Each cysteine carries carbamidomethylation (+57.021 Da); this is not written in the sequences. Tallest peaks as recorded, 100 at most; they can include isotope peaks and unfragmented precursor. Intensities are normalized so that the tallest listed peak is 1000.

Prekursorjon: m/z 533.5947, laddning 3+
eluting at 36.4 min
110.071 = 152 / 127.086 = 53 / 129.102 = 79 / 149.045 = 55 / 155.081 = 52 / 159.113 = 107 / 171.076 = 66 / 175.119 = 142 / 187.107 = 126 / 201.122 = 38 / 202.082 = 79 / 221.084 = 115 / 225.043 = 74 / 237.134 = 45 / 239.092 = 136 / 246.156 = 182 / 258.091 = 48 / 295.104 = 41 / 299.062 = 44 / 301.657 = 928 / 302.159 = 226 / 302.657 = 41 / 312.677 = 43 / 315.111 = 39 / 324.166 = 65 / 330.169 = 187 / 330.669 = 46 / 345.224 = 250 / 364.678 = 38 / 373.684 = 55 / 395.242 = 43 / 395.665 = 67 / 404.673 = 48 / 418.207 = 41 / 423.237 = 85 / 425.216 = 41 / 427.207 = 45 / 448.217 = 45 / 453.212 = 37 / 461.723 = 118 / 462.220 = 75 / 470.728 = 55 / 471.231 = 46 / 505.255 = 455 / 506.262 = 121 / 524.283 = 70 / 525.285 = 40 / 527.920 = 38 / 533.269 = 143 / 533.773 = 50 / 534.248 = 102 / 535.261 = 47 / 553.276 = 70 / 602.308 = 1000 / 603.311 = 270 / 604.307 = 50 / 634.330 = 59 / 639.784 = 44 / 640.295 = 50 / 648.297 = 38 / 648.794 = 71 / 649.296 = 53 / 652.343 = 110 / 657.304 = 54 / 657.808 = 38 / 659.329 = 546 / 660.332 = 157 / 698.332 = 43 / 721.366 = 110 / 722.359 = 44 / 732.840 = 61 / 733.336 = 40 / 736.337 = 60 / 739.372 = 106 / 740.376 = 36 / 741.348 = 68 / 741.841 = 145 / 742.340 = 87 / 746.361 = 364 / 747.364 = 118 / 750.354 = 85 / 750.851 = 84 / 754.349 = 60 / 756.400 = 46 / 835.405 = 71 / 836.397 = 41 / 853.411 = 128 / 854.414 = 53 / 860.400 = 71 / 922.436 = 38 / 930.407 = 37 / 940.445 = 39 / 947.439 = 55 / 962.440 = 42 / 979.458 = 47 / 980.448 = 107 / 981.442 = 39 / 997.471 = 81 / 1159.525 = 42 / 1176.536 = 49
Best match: VSVHTQSNSGPCVAR - 99%
PTMs: only the fixed ones | Precursor error: -0.5 ppm | Share of listed intensity explained: 82% | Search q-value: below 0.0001 | Order not fixed by the main ion series: none
Assignments: 110.07: immonium H | 127.09: internal GP-CO | 155.08: internal GP | 159.11: a2 | 175.12: y1 | 187.11: b2 | 202.08: internal SN | 237.13: internal VH | 246.16: y2 | 258.09: internal PC | 301.66: y5^2 | 302.16: y5^2 iso1 | 315.11: internal GPC | 324.17: internal SVH | 330.17: y6^2 | 330.67: y6^2 iso1 | 345.22: y3 | 364.68: y7-H2O^2 | 373.68: y7^2 | 395.24: a4 | 418.21: b8-H2O^2 | 423.24: b4 | 425.22: internal SVHT | 427.21: b8^2 | 461.72: b9-H2O^2 | 462.22: b9-H2O^2 iso1 | 470.73: b9^2 | 471.23: b9^2 iso1 | 505.26: y4 | 506.26: y4 iso1 | 524.28: b5 | 525.29: b5 iso1 | 527.92: parent-NH3^3 | 602.31: y5 | 603.31: y5 iso1 | 634.33: b6-H2O | 648.30: y12-H2O^2 | 648.79: y12-NH3^2 | 649.30: y12-NH3^2 iso1 | 652.34: b6 | 657.30: y12^2 | 657.81: y12^2 iso1 | 659.33: y6 | 660.33: y6 iso1 | 721.37: b7-H2O | 739.37: b7 | 740.38: b7 iso1 | 741.35: y14-H2O^2 | 741.84: y14-NH3^2 | 742.34: y14-NH3^2 iso1 | 746.36: y7 | 747.36: y7 iso1 | 750.35: y14^2 | 750.85: y14^2 iso1 | 835.41: b8-H2O | 836.40: b8-NH3 | 853.41: b8 | 854.41: b8 iso1 | 860.40: y8 | 922.44: b9-H2O | 930.41: y9-NH3 | 940.45: b9 | 947.44: y9 | 979.46: b10-H2O | 980.45: b10-NH3 | 997.47: b10 | 1159.53: y11-NH3 | 1176.54: y11

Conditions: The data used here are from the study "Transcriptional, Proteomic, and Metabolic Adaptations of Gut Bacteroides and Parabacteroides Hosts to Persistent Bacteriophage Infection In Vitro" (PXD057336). Proteolysis was carried out with trypsin. Fragment spectra were generated by HCD and measured on Orbitrap Exploris 480.